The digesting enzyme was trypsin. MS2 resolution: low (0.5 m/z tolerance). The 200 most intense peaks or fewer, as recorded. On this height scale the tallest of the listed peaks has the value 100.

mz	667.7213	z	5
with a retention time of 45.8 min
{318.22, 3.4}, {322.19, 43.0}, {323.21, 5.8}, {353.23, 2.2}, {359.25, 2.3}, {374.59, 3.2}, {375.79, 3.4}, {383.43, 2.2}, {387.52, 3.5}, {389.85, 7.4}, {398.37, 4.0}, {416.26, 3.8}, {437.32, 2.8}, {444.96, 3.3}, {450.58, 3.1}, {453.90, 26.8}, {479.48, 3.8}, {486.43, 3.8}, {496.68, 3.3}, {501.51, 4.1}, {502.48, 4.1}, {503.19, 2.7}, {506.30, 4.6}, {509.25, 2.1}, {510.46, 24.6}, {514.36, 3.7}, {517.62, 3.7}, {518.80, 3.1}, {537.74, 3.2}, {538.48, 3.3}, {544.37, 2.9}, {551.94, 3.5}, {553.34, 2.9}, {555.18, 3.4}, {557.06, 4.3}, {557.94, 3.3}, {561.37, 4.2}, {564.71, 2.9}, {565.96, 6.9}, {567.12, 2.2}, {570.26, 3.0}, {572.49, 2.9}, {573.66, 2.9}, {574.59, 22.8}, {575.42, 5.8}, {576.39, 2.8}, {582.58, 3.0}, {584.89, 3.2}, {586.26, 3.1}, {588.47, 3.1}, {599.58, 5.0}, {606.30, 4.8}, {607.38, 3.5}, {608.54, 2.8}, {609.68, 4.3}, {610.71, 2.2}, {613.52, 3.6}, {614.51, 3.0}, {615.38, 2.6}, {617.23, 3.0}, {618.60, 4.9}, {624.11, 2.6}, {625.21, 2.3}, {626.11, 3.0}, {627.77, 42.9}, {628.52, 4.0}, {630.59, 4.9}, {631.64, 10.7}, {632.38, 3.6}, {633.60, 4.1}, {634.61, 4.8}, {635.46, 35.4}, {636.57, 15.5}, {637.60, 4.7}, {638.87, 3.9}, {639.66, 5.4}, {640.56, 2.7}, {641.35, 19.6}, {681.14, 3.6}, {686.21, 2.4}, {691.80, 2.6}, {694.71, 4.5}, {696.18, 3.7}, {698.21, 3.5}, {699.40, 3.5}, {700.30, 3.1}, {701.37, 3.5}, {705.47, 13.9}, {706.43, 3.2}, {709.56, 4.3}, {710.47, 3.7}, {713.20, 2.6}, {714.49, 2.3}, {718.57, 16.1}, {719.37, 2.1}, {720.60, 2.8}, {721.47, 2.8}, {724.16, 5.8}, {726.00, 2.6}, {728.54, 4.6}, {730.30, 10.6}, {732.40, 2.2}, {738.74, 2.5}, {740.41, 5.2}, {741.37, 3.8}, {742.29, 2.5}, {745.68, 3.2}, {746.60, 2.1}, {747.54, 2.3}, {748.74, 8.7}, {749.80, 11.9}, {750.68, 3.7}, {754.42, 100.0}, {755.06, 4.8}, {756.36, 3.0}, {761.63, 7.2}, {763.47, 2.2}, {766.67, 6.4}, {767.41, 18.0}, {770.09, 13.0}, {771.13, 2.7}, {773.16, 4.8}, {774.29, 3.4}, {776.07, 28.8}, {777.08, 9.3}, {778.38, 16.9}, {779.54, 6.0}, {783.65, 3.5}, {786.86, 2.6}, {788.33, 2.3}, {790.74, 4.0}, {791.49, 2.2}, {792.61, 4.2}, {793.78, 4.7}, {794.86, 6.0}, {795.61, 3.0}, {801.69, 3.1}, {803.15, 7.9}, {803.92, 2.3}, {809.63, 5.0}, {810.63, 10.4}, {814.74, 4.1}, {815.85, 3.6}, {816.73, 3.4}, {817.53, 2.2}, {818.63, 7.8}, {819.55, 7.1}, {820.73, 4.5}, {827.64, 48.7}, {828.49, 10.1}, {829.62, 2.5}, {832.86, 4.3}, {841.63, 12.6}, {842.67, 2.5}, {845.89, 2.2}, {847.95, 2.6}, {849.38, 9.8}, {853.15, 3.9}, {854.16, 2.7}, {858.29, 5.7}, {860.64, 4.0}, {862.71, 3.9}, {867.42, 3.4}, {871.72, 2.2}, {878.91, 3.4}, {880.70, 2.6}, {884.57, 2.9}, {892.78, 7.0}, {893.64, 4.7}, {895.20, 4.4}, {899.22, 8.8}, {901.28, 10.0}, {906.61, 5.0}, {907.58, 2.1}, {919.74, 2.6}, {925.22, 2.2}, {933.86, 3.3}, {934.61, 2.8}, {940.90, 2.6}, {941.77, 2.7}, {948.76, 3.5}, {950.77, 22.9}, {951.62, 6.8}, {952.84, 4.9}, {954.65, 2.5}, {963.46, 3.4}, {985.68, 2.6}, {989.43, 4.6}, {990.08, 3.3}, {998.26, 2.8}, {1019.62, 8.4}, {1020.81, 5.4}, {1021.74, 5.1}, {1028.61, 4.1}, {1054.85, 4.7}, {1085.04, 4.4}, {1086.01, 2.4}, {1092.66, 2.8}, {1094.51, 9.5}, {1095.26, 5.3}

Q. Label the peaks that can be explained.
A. 827.64 b14(2+), 322.19 y2, 635.46 y5, 776.07 y13(2+), 453.90 b8(2+), 510.46 b9(2+), 950.77 b16(2+), 574.59 b10(2+), 641.35 b6, 778.38 b7, 718.57 y12(2+), 636.57 y5 iso1, 705.47 b12(2+), 770.09 b13(2+), 841.63 y14(2+), 631.64 y10(2+), 730.30 y18(3+), 810.63 y20(3+), 899.22 y15(2+), 1019.62 b9, 779.54 b7 iso1, 1020.81 b9 iso1, 416.26 b4

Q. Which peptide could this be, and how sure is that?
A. ASTRPQHQIQFDEDMDSSLKQEKPTDFR
Confidence in the match: 99%

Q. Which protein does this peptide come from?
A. Small ribosomal subunit protein mS31 (Mrps31, Q61733, Mus musculus), residues 207 to 234.